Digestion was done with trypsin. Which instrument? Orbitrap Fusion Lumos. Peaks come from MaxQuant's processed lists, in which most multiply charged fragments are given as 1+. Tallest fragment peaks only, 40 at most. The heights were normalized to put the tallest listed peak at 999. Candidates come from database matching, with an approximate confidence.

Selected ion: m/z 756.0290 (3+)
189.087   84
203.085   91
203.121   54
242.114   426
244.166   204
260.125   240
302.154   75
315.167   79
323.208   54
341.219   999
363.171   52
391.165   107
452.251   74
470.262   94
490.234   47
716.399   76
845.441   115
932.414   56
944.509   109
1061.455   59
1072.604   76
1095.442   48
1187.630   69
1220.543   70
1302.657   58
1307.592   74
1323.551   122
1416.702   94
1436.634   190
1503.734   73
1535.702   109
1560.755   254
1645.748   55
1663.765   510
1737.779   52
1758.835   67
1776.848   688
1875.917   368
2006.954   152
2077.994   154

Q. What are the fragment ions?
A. y2 +PK = 244.166; y3 +P = 341.219; y4 +E = 470.262; y6 +FV = 716.399; y7 +E = 845.441; y8 +V = 944.509; y9 +K = 1072.604; y10 +D = 1187.630; y11 +D = 1302.657; y12 +N = 1416.702; y13 +S = 1503.734; y14 +G = 1560.755; y15 +C = 1663.765; y16 +L = 1776.848; y17 +V = 1875.917; y18 +M = 2006.954; y19 +A = 2077.994; b2 +ST = 189.087; b3 +A = 260.125; b4 +M = 391.165; b5 +V = 490.234; y3-H2O = 323.208; y4-H2O = 452.251; y15-H2O = 1645.748; y16-H2O = 1758.835; b3-H2O = 242.114; a4 = 363.171; int. AM = 203.085; int. AMV = 302.154

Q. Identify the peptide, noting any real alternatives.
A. STAMVLCGSNDDKVEFVEPPK
Match probability: 99%
Close rivals: -

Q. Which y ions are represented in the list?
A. y2, y3, y4, y6, y7, y8, y9, y10, y11, y12, y13, y14, y15, y16, y17, y18 and y19.